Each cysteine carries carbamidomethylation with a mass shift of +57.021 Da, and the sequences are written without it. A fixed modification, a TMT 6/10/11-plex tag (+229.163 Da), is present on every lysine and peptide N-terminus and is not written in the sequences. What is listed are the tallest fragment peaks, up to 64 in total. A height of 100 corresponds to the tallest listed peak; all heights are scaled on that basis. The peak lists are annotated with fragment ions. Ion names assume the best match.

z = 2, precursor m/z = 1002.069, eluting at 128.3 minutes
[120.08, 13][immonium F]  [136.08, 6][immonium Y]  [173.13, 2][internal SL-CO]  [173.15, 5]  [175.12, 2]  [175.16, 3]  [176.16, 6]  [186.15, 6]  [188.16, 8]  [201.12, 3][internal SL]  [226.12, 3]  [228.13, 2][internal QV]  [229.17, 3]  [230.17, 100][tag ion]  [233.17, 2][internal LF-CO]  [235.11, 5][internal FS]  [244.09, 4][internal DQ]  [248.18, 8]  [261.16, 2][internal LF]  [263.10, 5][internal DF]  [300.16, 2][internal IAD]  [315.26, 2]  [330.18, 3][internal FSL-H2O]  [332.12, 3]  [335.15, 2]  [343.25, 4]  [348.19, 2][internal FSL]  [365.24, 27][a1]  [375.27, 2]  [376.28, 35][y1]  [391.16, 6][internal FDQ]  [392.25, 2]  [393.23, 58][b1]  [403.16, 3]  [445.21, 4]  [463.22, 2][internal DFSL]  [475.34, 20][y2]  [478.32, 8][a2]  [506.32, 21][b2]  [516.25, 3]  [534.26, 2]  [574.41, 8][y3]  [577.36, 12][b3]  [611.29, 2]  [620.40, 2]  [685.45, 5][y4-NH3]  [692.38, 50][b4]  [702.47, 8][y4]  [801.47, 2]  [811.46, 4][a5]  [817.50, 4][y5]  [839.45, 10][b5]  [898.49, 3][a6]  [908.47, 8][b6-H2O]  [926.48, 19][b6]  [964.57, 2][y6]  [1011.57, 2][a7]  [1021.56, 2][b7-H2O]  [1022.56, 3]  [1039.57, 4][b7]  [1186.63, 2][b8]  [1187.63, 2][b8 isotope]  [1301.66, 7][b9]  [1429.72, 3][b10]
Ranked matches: {"YIADFSLFDQVVK": "99%"}
Mods: only the fixed ones
Formula: C90[13C]8H149N17[15N]2O25
Calculated mass: 2002.1181 Da
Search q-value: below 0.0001
Organism: Mus musculus
Precursor neutral mass: 2002.123 Da

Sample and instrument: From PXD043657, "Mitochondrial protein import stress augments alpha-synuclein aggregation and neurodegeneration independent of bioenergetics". organism=Mus musculus. Triton X-100 insoluble spinal cord fraction, EasyPep trypsin/Lys-C digestion, TMT labelling, pooled, high-pH reversed-phase fractionation into 8 fractions, 135 min nanoLC gradient, Orbitrap Fusion Lumos, MS2 at 50k resolution. The sample: material: spinal cord, Triton X-100 insoluble fraction; extract: 0.5% Triton X-100 insoluble fraction. Proteins were subjected to digestion with trypsin. Note that the instrument was Orbitrap Fusion Lumos.